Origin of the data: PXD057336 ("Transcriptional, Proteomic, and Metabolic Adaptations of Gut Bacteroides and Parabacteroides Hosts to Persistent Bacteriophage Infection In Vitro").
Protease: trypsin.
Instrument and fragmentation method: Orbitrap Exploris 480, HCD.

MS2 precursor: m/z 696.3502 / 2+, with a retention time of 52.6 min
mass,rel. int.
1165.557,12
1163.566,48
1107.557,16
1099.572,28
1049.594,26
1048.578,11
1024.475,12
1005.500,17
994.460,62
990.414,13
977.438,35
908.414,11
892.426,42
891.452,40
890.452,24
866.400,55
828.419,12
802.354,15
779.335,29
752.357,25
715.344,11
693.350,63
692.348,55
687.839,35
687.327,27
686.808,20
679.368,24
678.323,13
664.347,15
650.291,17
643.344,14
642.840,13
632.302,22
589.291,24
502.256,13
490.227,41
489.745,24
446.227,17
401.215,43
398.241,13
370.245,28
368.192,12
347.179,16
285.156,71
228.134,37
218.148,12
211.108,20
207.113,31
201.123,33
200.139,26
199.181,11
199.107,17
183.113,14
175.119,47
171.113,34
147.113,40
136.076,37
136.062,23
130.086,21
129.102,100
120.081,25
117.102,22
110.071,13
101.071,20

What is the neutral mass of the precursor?
From (m/z − 1.00728) × 2 we get 1390.686 Da.

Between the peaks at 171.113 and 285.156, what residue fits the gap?
The gap amounts to 114.043; the matching residue is asparagine (N) at residue mass 114.043.

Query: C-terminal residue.
Lysine, symbol K.

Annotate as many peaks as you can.
y1 at 147.11; y4 at 490.23; y5 at 589.29; y6 at 752.36; y7 at 866.40; y8 at 994.46; b2 at 171.11; b3 at 285.16; b4 at 398.24; y1-H2O at 129.10; y1-NH3 at 130.09; y8-NH3 at 977.44; a4 at 370.25; precursor-NH3^2 at 687.84; Imm-Q at 101.07; Imm-Y at 136.08

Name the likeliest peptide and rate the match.
* LGNIQNYVNNDK: firm, 99%

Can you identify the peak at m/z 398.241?
The peak at m/z 398.241 belongs to b4, i.e. the first 4 residues (LGNI), charge 1+.